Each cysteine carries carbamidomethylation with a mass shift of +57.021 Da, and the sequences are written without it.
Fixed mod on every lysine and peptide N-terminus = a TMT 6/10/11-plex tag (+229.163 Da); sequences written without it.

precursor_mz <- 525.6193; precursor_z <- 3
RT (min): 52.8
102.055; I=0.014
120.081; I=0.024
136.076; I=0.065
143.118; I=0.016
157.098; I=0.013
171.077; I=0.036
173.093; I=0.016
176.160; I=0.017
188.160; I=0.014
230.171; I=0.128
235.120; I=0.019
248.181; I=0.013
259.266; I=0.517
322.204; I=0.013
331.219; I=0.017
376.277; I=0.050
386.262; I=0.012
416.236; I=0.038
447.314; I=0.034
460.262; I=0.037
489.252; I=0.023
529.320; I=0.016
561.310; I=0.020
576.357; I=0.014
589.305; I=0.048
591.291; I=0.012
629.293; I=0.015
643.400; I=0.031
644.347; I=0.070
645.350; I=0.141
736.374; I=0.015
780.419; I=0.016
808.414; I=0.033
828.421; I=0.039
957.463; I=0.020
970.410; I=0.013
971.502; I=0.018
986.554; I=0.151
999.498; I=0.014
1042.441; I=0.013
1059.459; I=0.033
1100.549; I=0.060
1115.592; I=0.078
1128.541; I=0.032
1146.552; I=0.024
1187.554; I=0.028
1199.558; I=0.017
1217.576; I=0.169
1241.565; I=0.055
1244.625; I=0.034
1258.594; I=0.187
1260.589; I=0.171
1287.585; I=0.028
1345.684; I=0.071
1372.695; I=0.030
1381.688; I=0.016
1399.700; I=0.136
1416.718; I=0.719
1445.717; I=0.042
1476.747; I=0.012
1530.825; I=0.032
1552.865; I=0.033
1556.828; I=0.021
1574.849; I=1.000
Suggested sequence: unidentified

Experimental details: Derived from Bacillus subtilis PY79. Recorded for this sample: strain: PY79; material: mature spores; extract: high pH reversed-phase peptide fraction; fraction: 1. The digestion used trypsin. Spectra from Orbitrap Fusion.